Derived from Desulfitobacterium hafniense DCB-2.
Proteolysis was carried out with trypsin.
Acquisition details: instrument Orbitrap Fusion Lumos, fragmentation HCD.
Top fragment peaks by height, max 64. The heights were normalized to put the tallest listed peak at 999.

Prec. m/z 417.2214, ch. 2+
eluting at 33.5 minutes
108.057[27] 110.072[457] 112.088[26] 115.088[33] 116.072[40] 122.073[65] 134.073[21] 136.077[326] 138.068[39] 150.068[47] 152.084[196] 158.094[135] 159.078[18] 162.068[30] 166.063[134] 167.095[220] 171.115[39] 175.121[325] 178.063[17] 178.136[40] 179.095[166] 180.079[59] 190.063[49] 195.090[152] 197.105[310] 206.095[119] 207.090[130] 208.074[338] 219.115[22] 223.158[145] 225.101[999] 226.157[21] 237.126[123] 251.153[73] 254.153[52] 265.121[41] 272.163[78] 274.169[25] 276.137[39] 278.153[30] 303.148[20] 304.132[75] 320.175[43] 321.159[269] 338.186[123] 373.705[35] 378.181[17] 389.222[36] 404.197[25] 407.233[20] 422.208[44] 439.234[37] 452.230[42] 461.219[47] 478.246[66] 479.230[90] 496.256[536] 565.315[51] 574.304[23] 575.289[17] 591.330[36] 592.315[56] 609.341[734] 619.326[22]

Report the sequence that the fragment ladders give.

With m/z 417.2214 and charge 2+, the precursor has a neutral mass of 832.428 Da.

y series read C-terminus first; origin at water plus a proton (19.018):
y1 175.121: +156.103 = R
y3 439.234: +264.113 = a gap that fits T + Y (order open)
y5 609.341: +170.107 = a gap that fits A + V, or G + L/I (order open)
What remains between the final y ion and the whole peptide (MH+)? 224.09 = a gap that fits H + S (order open)

Start at 1.007 (a proton) and follow the b series from the N-terminus:
b2 225.101: +224.094 = a gap that fits H + S (order open)
b3 338.186: +113.085 = L/I
b5 496.256: +158.070 = a gap that fits A + S, or G + T (order open)
MH+ less water exceeds the last b ion by 319.17, corresponding to a gap that fits R + Y (order open)

Between the cleavages of b 338.186 and y 439.234, by the precursor mass: 57.02 = G
Between the cleavages of b 496.256 and y 439.234, by the precursor mass: 101.05 = T
Between the cleavages of b 496.256 and y 175.121, by the precursor mass: 163.07 = Y

So far the sequence reads (224.094 Da)LGTYR, with masses in place of the unread parts. I and L are not distinguished.

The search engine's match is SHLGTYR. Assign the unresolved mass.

224.094: SH, 224.091 by calculation
The peptide's calculated mass is 832.419 Da.

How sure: 99%
Identified fragments: imm. H = 110.072, imm. R-NH3 = 112.088, imm. Y = 136.077, y1-NH3 = 158.094, GT internal = 159.078, LG internal = 171.115, y1 = 175.121, a2 = 197.105, b2-H2O = 207.090, HL-CO internal = 223.158, b2 = 225.101, TY-CO internal = 237.126, HL internal = 251.153, LGT-H2O internal = 254.153, TY internal = 265.121, LGT internal = 272.163, b3-H2O = 320.175, y2-NH3 = 321.159, b3 = 338.186, y6++ = 373.705, y3-NH3 = 422.208, y3 = 439.234, b5-H2O = 478.246, y4-NH3 = 479.230, b5 = 496.256, y5-H2O = 591.330, y5-NH3 = 592.315, y5 = 609.341